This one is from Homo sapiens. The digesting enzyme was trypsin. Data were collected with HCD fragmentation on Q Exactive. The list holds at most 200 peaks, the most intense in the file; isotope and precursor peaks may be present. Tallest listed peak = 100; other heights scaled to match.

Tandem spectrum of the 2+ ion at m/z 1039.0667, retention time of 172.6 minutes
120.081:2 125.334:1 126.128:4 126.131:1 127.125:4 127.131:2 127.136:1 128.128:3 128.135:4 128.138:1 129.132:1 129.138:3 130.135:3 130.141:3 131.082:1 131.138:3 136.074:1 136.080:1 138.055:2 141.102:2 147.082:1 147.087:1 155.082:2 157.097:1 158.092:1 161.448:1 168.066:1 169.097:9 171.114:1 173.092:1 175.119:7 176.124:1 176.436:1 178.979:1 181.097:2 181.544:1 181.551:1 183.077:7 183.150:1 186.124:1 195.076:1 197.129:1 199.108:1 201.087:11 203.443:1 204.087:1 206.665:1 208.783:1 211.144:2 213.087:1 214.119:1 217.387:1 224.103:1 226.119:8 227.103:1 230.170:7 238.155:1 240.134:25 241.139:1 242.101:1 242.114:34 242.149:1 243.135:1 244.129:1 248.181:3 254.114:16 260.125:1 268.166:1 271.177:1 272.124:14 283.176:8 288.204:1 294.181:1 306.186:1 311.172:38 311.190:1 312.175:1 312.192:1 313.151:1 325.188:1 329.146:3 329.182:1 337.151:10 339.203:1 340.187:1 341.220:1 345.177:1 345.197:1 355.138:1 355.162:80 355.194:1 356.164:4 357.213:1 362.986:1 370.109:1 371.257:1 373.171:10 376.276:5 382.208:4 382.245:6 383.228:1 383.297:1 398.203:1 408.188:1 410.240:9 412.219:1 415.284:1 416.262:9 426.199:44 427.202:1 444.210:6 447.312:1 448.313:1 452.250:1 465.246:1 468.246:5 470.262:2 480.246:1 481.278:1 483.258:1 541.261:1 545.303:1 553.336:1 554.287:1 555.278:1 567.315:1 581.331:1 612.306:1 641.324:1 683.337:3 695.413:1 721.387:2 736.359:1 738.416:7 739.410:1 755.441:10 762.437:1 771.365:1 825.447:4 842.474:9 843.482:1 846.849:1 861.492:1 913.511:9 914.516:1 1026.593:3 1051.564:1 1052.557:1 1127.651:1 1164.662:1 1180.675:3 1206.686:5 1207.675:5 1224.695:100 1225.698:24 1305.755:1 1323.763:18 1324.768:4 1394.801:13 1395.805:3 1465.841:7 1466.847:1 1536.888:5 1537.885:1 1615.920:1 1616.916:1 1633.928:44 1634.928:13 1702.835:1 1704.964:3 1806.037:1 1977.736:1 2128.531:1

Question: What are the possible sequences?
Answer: [Acetyl]-ASATAPAAAVPTLASPLEQLR
Chance of being right: 0.99
Close rivals: none close

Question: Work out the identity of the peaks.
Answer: 126.128 is reporter ion | 126.131 is reporter ion | 127.125 is reporter ion | 127.131 is reporter ion | 127.136 is reporter ion | 128.128 is reporter ion | 128.135 is reporter ion | 128.138 is reporter ion | 129.132 is reporter ion | 129.138 is reporter ion | 130.135 is reporter ion | 130.141 is reporter ion | 131.138 is reporter ion | 141.102 is AP-CO internal | 158.092 is y1-NH3 | 169.097 is AP internal | 171.114 is AV internal | 173.092 is a2 | 175.119 is y1 | 176.124 is y1 M+1 | 181.097 is PT-H2O internal | 183.077 is b2-H2O | 183.150 is PL-CO internal | 197.129 is VP internal | 199.108 is PT internal | 201.087 is b2 | 211.144 is PL internal | 214.119 is AAA internal | 240.134 is APA internal | 241.139 is APA internal M+1 | 242.114 is SAT-H2O internal | 242.149 is QL internal | 243.135 is LE internal | 244.129 is a3 | 254.114 is b3-H2O | 260.125 is SAT internal | 268.166 is AVP internal | 271.177 is y2-NH3 | 272.124 is b3 | 288.204 is y2 | 294.181 is PTL-H2O internal | 311.172 is APAA internal | 312.175 is APAA internal M+1 | 312.192 is PTL internal | 339.203 is AAVP internal | 340.187 is PLE internal | 345.177 is a4 | 355.162 is b4-H2O | 356.164 is b4-H2O M+1 | 373.171 is b4 | 383.228 is PTLA internal | 410.240 is PAAAV internal | 416.262 is y3 | 426.199 is b5-H2O | 427.202 is b5-H2O M+1 | 444.210 is b5 | 468.246 is PLEQ internal | 470.262 is PTLAS internal | 541.261 is b6 | 545.303 is y4 | 567.315 is PTLASP internal | 581.331 is PLEQL internal | 683.337 is b8 | 736.359 is b9-H2O | 738.416 is y6-NH3 | 755.441 is y6 | 825.447 is y7-NH3 | 842.474 is y7 | 843.482 is y7 M+1 | 913.511 is y8 | 914.516 is y8 M+1 | 1026.593 is y9 | 1127.651 is y10 | 1206.686 is y11-H2O | 1224.695 is y11 | 1225.698 is y11 M+1 | 1305.755 is y12-H2O | 1323.763 is y12 | 1324.768 is y12 M+1 | 1394.801 is y13 | 1395.805 is y13 M+1 | 1465.841 is y14 | 1466.847 is y14 M+1 | 1536.888 is y15 | 1537.885 is y15 M+1 | 1615.920 is y16-H2O | 1616.916 is y16-H2O M+1 | 1633.928 is y16 | 1634.928 is y16 M+1 | 1704.964 is y17

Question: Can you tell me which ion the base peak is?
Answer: m/z 1224.695 is due to y11, that is, the last 11 residues (PTLASPLEQLR), charge 1+.